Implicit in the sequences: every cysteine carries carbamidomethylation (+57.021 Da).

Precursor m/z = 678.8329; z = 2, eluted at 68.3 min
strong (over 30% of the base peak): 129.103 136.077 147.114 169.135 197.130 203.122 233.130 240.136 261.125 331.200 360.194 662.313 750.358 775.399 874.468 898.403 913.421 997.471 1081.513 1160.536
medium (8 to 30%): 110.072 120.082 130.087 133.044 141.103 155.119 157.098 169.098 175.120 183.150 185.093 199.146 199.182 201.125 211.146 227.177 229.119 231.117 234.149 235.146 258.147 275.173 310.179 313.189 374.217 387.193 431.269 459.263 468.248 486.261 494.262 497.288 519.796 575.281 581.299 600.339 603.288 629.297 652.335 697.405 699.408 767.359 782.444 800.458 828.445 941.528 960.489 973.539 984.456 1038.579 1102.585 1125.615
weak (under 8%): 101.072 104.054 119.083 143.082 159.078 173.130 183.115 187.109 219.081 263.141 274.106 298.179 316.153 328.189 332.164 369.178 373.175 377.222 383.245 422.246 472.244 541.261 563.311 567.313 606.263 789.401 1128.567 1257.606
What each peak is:
147.114	y1 +K
234.149	y2 +S
331.200	y3 +P
494.262	y4 +Y
581.299	y5 +S
652.335	y6 +A
767.359	y7 +D
898.403	y8 +M
997.471	y9 +V
1160.536	y10 +Y
629.297	y11++ +P
197.130	b2 +VP
360.194	b3 +Y
459.263	b4 +V
129.103	y1-H2O
130.087	y1-NH3
313.189	y3-H2O
169.135	a2
431.269	a4
274.106	internal DAS
606.263	internal PYVMD
104.054	imm M
136.077	imm Y
Putative peptide: VPYVMDASYPSK
Probability: 0.99
Alternative assignments: none in contention
Formula: C62H93N13O19S
Monoisotopic mass: 1355.6431 Da
Intensity explained: 35%
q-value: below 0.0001
Protein: Hexokinase-2 (HXK2, P83776)
Location: 338-349

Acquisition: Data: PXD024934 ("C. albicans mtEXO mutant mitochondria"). The specimen is from Candida albicans. The study examines how loss of the main mitochondrial RNA-degrading complex (mtEXO) changes the mitochondrial proteome of Candida albicans. Proteins from mitochondria isolated from mutant and control strains were compared by LC-MS/MS. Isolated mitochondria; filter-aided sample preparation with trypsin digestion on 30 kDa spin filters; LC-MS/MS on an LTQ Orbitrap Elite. Sample details: material: isolated mitochondria; extract: FASP trypsin digest. Digestion enzyme: trypsin. Fragmentation by HCD; spectra measured on LTQ Orbitrap Elite.